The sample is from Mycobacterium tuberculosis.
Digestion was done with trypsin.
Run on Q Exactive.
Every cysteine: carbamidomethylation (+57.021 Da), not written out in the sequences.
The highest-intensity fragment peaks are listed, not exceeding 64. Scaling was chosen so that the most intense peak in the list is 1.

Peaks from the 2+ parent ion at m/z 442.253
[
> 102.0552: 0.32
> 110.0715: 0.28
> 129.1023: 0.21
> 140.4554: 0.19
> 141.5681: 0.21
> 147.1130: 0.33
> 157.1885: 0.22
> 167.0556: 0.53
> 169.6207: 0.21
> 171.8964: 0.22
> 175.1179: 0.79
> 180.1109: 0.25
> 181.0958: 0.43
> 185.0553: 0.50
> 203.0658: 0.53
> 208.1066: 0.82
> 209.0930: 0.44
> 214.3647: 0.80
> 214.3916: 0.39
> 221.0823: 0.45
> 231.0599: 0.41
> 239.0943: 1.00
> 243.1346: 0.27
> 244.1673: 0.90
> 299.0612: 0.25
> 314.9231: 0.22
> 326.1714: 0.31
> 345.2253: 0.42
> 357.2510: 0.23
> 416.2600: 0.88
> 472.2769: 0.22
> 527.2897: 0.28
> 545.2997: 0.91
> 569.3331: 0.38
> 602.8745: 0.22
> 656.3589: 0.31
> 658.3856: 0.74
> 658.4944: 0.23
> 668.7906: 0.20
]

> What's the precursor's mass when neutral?
Result 882.491 Da; calc: (m/z − 1.00728) × 2.

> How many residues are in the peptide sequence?
8 amino acid residues.

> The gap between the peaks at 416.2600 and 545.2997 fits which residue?
The gap comes to 129.0397. The residue that fits is glutamate (E), residue mass 129.0426.

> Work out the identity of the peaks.
y5 = 545.2997 | y4 = 416.2600 | b2-H2O = 208.1066 | y1 = 175.1179 | y6 = 658.3856 | b2-NH3 = 209.0930 | y3 = 345.2253 | imm(E) = 102.0552 | y5-H2O = 527.2897

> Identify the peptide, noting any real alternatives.
QPLEAVAR (0.99)

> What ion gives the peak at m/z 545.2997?
At m/z 545.2997: y5, corresponding to the last 5 residues (EAVAR), charge 1+.

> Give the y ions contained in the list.
y1, y3, y4, y5 and y6.

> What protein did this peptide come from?
NYN domain-containing protein (CAB90_00234, A0A2I7W2T0), residues 169 to 176; the same sequence is also encoded elsewhere (other genes: 2).

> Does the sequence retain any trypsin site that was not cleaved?
No.